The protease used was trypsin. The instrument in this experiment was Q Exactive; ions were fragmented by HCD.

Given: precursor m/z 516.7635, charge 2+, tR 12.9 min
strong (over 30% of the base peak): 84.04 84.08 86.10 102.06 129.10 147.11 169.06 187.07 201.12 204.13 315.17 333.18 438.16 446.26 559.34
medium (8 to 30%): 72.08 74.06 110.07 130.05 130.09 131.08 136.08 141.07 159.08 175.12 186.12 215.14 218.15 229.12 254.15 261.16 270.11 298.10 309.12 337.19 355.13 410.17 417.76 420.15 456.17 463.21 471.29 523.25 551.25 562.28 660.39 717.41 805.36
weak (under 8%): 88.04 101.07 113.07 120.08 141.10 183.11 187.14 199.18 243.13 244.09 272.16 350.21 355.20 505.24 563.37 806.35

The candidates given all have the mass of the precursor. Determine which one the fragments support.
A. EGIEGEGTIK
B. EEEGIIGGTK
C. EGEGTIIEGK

C.

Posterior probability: 0.99
Fragment annotation: 204.13 y2 | 129.10 y1-H2O | 86.10 L/I immonium | 102.06 a1 | 315.17 y3-H2O | 333.18 y3 | 446.26 y4 | 169.06 b2-H2O | 84.08 K-NH3 immonium | 187.07 b2 | 84.04 E-H2O immonium | 147.11 y1 | 559.34 y5 | 717.41 y7 | 159.08 a2 | 130.09 y1-NH3 | 298.10 b3-H2O | 456.17 b5-H2O | 215.14 int(TI) | 186.12 y2-H2O | 660.39 y6 | 254.15 int(GTI-H2O) | 74.06 T immonium | 355.13 b4-H2O | 350.21 y7-H2O 2+ | 244.09 int(GEG) | 243.13 int(IE) | 187.14 int(TI-CO) | 272.16 int(GTI)